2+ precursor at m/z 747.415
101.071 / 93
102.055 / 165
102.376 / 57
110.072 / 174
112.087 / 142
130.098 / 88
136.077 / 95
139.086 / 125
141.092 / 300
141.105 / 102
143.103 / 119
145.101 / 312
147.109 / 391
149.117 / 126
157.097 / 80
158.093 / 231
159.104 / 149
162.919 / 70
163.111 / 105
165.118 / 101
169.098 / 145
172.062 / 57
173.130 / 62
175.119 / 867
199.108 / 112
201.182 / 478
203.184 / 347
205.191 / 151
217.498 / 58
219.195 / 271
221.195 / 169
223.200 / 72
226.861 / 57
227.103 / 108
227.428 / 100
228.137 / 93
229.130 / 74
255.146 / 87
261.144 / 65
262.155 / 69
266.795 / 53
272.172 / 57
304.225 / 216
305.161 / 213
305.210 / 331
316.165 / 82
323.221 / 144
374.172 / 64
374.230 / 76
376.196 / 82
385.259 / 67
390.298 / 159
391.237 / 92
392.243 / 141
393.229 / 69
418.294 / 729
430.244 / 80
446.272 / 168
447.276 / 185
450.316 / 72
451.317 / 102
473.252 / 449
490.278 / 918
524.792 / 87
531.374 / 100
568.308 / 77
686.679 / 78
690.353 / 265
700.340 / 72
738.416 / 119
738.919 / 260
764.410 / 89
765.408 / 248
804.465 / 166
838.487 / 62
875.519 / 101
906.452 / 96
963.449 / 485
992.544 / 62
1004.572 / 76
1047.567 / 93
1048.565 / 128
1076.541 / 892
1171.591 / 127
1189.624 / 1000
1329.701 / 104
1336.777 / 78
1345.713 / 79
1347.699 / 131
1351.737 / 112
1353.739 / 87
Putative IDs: {"(itraq8)-ILGSEAEPAFR": 0.99}
Mods: an iTRAQ 8-plex tag on the N-terminus; Formula: C60[13C]7H108N17[15N]O20; Calculated monoisotopic mass: 1492.8192 Da; Protein's organism: Capra hircus; Precursor neutral mass: 1492.815 Da
Peak annotations: 102.055 (imm E) | 112.087 (imm R-NH3) | 158.093 (y1-NH3) | 175.119 (y1) | 305.161 (y2-NH3) | 316.165 (int(PAF)) | 376.196 (y3-NH3) | 390.298 (a1) | 393.229 (y3) | 418.294 (b1) | 473.252 (y4-NH3) | 490.278 (y4) | 531.374 (b2) | 690.353 (y6) | 738.416 (precursor-H2O++) | 804.465 (b5) | 875.519 (b6) | 963.449 (y9) | 1004.572 (b7) | 1076.541 (y10)

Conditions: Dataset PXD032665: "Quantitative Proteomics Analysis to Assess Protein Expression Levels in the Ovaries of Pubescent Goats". Derived from Capra hircus. Recorded for this sample: strain: Anhui white goat; material: ovary; itraq mix: prepubertal and pubertal ovaries. The proteins were cleaved with trypsin. Data acquired on Q Exactive HF.